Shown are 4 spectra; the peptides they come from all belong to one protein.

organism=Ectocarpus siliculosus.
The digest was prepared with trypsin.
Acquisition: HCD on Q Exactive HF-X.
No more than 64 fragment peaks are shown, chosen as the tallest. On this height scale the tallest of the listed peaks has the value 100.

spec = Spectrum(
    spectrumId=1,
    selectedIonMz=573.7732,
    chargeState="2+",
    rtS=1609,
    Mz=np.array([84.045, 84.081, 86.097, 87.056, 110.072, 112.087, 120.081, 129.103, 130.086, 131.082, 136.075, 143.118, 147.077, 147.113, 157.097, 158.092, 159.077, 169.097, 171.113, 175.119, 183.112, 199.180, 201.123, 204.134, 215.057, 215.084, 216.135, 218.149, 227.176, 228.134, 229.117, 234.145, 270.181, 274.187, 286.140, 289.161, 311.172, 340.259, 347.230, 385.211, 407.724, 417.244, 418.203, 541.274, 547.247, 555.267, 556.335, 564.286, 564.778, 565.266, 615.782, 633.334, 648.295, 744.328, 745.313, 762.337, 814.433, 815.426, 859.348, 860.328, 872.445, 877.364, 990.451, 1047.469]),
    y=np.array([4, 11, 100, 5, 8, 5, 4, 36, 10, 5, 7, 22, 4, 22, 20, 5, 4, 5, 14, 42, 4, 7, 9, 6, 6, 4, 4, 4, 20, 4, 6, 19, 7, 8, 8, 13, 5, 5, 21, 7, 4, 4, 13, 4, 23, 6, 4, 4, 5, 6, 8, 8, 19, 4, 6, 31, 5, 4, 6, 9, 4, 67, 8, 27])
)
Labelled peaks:
ion	m/z
immonium E-H2O	84.045
immonium L/I	86.097
immonium N	87.056
immonium R-NH3	112.087
a2+	129.103
GI-CO internal	143.118
b2+	157.097
y1-NH3+	158.092
GI internal	171.113
y1+	175.119
ID-CO internal	201.123
ID internal	229.117
b3+	270.181
GID internal	286.140
y2+	289.161
b4+	385.211
y3+	418.203
y4+	547.247
y5+	648.295
y6-H2O+	744.328
y6-NH3+	745.313
y6+	762.337
y7-H2O+	859.348
y7+	877.364
y8+	990.451
y9+	1047.469
Rank 1: VGIDNTEENR - 99%

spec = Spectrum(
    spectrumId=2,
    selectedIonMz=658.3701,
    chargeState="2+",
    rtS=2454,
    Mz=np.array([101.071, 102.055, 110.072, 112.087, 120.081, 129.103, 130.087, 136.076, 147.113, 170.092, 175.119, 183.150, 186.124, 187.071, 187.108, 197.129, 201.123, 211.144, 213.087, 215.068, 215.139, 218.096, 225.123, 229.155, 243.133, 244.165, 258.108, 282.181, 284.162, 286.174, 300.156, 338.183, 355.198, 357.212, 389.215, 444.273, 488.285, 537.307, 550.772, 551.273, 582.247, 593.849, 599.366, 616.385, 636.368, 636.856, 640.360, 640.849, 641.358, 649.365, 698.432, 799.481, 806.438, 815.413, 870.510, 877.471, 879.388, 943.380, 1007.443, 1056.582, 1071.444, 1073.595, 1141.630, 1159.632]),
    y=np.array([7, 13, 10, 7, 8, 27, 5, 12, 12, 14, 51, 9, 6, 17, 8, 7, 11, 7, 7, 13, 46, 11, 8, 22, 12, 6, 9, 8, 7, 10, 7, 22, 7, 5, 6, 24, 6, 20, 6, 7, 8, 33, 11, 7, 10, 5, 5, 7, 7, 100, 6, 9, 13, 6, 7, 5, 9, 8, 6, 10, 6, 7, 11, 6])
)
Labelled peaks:
ion	m/z
a1+	102.055
immonium R-NH3	112.087
y1+	175.119
GE internal	187.071
TV internal	201.123
a2+	215.139
b2-H2O+	225.123
b2+	243.133
GEA internal	258.108
TAL internal	286.174
b3+	300.156
y8++	444.273
y10++	537.307
y11++	593.849
y5-NH3+	599.366
y5+	616.385
parent-H2O++	649.365
y6-NH3+	698.432
y7-NH3+	799.481
y8-NH3+	870.510
y10-NH3+	1056.582
y10+	1073.595
b11+	1141.630
Rank 1: EIGEATVTALRR - 99%

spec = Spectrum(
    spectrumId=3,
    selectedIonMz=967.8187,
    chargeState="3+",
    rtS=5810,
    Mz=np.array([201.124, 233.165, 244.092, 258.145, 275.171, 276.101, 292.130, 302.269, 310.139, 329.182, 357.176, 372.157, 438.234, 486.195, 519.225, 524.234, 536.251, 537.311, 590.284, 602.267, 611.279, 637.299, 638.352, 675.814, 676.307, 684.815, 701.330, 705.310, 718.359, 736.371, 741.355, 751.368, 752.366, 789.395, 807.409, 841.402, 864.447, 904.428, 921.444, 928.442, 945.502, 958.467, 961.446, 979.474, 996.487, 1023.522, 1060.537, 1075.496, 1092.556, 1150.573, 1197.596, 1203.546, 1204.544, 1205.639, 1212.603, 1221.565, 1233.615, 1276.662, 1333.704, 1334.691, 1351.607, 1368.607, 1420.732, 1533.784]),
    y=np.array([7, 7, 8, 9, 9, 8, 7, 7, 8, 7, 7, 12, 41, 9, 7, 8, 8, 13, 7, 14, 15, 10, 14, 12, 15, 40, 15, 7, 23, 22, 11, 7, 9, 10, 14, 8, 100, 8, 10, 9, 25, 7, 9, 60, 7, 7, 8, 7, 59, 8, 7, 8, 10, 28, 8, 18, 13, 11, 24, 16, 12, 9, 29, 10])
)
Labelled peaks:
ion	m/z
TV internal	201.124
DQ internal	244.092
y2-NH3+	258.145
y2+	275.171
b2+	276.101
YQ internal	292.130
LSGA internal	329.182
b3-NH3+	372.157
y3+	438.234
b4-NH3+	519.225
b4+	536.251
PETVY internal	590.284
b5+	637.299
y5+	638.352
b6-H2O+	718.359
b6+	736.371
b7-H2O+	789.395
b7+	807.409
y7+	864.447
b8-NH3+	904.428
b8+	921.444
b9-NH3+	961.446
y8+	979.474
b10-H2O+	1075.496
y9+	1092.556
b11-H2O+	1203.546
b11-NH3+	1204.544
y10+	1205.639
b11+	1221.565
y12+	1333.704
b12-NH3+	1351.607
y13+	1420.732
Rank 1: QM[Oxidation]LFTVANGDQFLSGAILDPETVYQK - 99%

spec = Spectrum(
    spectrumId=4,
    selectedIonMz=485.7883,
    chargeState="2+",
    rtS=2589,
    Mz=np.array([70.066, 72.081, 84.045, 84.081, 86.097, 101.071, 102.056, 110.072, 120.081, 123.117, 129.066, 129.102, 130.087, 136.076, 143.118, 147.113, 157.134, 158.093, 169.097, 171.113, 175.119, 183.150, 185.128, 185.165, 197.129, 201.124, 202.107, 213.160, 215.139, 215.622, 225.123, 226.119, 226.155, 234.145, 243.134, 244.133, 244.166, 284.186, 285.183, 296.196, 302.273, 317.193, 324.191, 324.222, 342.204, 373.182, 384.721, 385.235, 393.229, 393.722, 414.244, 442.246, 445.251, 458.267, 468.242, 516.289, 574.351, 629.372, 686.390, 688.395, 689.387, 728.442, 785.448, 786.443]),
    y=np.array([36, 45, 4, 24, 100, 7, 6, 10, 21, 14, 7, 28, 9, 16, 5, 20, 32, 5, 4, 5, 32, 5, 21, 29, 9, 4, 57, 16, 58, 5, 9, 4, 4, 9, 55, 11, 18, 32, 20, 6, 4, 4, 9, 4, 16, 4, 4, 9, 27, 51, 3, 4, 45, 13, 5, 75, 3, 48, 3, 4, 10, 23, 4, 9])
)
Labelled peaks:
ion	m/z
immonium V	72.081
immonium E-H2O	84.045
immonium L/I	86.097
AG-CO internal	101.071
a1+	102.056
AG internal	129.066
IA-CO internal	157.134
y1-NH3+	158.093
y1+	175.119
IA internal	185.128
LV-CO internal	185.165
LV internal	213.160
a2+	215.139
b2-H2O+	225.123
b2+	243.134
y3+	317.193
b3-H2O+	324.191
b3+	342.204
y5+	445.251
y6+	516.289
y7+	629.372
y8+	728.442
Rank 1: ELVIAGAAAR - 99%

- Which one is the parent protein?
  fructose-bisphosphate aldolase (FBA1, D7FPZ7).

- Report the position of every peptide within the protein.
  VGIDNTEENR (102-111), QMLFTVANGDQFLSGAILDPETVYQK (116-141), EIGEATVTALRR (304-315), ELVIAGAAAR (391-400).

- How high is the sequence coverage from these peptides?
  Of 413 residues, they cover 58 (14%).